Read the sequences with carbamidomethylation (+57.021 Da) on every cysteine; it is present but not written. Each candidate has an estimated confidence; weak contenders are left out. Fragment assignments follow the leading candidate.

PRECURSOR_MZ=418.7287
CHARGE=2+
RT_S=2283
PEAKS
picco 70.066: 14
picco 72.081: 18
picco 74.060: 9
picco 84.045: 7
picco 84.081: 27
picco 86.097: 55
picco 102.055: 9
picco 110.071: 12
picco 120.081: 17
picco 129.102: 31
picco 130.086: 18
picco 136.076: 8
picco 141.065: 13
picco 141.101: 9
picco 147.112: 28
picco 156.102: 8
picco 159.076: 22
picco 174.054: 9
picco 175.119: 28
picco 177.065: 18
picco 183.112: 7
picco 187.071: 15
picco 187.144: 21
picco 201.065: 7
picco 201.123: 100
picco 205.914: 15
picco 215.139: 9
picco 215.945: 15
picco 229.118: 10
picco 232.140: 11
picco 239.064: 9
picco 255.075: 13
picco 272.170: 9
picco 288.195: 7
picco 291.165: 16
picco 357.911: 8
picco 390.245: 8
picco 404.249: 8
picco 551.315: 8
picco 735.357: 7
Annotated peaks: y1 at 147.112 | y3 at 291.165 | y4 at 404.249 | y5 at 551.315 | b2 at 187.071 | y1-18 at 129.102 | y1-17 at 130.086 | a2 at 159.076 | imm V at 72.081 | imm E-18 at 84.045 | imm K-17 at 84.081 | imm L/I at 86.097 | imm E at 102.055 | imm F at 120.081
Likeliest peptide: GEVFIGSK
Estimated confidence: 99%
Not ruled out: none
PTMs: none
Chemical formula: C38H61N9O12
Precursor mass error: -1.3 ppm
Intensity explained: 42%
Bond coverage: 5 of 7
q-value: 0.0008

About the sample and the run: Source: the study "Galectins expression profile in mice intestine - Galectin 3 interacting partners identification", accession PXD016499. Sample from Mus musculus. Proteins were proteolysed with trypsin. Frag. method: HCD.